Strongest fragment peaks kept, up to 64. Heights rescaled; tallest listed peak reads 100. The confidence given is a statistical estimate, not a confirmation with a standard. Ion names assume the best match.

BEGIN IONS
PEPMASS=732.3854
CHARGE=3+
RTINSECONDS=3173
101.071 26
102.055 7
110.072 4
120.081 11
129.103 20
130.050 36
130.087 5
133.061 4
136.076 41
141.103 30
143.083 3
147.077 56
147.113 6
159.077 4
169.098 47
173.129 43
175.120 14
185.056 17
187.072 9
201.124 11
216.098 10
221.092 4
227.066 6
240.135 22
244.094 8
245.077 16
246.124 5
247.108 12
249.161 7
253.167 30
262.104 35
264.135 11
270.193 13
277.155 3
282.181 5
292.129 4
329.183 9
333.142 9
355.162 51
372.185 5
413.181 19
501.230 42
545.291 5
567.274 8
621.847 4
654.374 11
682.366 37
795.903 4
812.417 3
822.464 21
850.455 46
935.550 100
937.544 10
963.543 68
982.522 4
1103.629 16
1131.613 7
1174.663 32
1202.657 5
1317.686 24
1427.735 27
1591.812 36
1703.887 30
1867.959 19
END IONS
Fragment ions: 101.071 [Q immonium] | 102.055 [E immonium] | 136.076 [Y immonium] | 173.129 [a2] | 175.120 [y1] | 201.124 [b2] | 270.193 [y2-18] | 329.183 [b3] | 545.291 [y4] | 795.903 [y13(2+)] | 812.417 [y6-17] | 982.522 [y8-17] | 1427.735 [y12] | 1703.887 [y14]
Top candidate: TVQYLYGEELGIQRPC[Carbamidomethyl]IR, probability 0.90
Modified residues: carbamidomethylation on C16 | Chemical formula: C97H155N27O29S | Precursor mass error: +6.3 ppm | Share of listed intensity explained: 19% | Backbone bonds with an ion: 7 of 17 | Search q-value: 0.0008 | Order not shown by the fragments: T1-V2, G7-R14, P15-I17

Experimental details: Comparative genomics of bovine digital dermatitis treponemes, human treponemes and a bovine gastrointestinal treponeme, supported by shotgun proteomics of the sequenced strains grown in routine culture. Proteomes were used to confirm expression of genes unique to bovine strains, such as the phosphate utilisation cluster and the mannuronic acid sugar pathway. Enzyme: trypsin. Instrument used: Q Exactive.